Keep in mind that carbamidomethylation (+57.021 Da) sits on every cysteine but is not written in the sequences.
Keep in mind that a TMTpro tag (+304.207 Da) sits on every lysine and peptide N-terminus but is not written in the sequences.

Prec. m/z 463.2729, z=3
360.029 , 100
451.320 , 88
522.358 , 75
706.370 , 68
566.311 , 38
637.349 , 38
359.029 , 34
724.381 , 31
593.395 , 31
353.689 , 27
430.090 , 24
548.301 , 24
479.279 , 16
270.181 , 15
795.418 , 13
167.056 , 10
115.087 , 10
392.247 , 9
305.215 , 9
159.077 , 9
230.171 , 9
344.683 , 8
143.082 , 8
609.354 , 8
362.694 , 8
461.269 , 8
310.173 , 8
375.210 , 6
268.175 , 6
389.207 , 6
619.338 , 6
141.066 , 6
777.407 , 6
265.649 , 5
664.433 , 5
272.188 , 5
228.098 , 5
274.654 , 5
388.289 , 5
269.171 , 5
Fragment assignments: 451.320 y1+; 522.358 y2+; 593.395 y3+; 664.433 y4+; 392.247 b1+; 479.279 b2+; 566.311 b3+; 637.349 b4+; 724.381 b5+; 795.418 b6+; 461.269 b2-H2O+; 548.301 b3-H2O+; 619.338 b4-H2O+; 706.370 b5-H2O+; 777.407 b6-H2O+; 609.354 a4+; 115.087 int(AA-CO); 141.066 int(SA-H2O); 143.082 int(AA); 159.077 int(SA); 305.215 tag ion
Interpretation: SSSASAAAK (confidence 99%)
Monoisotopic mass: 1386.7964 Da; Backbone bonds with an ion: 8 of 8; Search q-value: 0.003; Source protein: Hydroxyacyl-coenzyme A dehydrogenase, mitochondrial (Hadh, Q61425); Species: Mus musculus; Measured neutral mass: 1386.797 Da; Residues the ladder does not order: none

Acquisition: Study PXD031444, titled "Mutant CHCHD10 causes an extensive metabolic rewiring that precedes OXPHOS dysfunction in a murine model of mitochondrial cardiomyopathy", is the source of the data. The sample is from Mus musculus. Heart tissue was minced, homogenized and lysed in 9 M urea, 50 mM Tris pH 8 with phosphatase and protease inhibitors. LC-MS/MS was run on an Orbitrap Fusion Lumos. The proteins underwent trypsin digestion. Acquisition details: instrument Orbitrap Fusion Lumos, fragmentation HCD.